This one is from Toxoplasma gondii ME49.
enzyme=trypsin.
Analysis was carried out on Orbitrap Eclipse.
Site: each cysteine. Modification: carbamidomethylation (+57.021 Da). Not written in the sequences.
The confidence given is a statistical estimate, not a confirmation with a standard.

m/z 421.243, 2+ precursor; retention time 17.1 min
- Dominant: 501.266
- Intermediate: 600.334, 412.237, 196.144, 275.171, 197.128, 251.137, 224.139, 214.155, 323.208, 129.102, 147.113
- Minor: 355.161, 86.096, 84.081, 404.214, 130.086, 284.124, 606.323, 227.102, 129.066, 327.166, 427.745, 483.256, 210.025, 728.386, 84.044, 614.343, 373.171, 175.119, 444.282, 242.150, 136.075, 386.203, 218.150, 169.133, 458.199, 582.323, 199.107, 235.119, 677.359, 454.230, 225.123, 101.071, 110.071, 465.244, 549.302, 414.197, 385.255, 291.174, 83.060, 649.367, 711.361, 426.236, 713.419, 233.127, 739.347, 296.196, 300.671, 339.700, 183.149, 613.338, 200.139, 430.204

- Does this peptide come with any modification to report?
  The answer is no.

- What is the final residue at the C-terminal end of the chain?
  Lysine (K).

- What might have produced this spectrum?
  QIVPEGAK (99%)

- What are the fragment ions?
  84.044 is imm(E-H2O), 84.081 is imm(K-NH3), 86.096 is imm(L/I), 101.071 is a1, 129.066 is int. GA, 129.102 is y1-H2O, 130.086 is y1-NH3, 147.113 is y1, 169.133 is int. VP-CO, 197.128 is int. VP, 199.107 is int. PE-CO, 200.139 is y2-H2O, 214.155 is a2, 218.150 is y2, 224.139 is b2-H2O, 225.123 is b2-NH3, 227.102 is int. PE, 242.150 is b2, 251.137 is y5^2, 275.171 is y3, 284.124 is int. PEG, 300.671 is y6^2, 323.208 is b3-H2O, 355.161 is int. PEGA, 386.203 is y4-H2O, 404.214 is y4, 412.237 is precursor-H2O^2, 483.256 is y5-H2O, 501.266 is y5, 549.302 is b5-H2O, 582.323 is y6-H2O, 600.334 is y6, 606.323 is b6-H2O, 677.359 is b7-H2O, 713.419 is y7

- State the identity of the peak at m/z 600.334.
  That's y6 at m/z 600.334, in other words the last 6 residues (VPEGAK), charge 1+.

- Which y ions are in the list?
  y1, y2, y3, y4, y5, y6 and y7.

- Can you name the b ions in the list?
  b2.

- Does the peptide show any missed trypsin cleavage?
  Zero.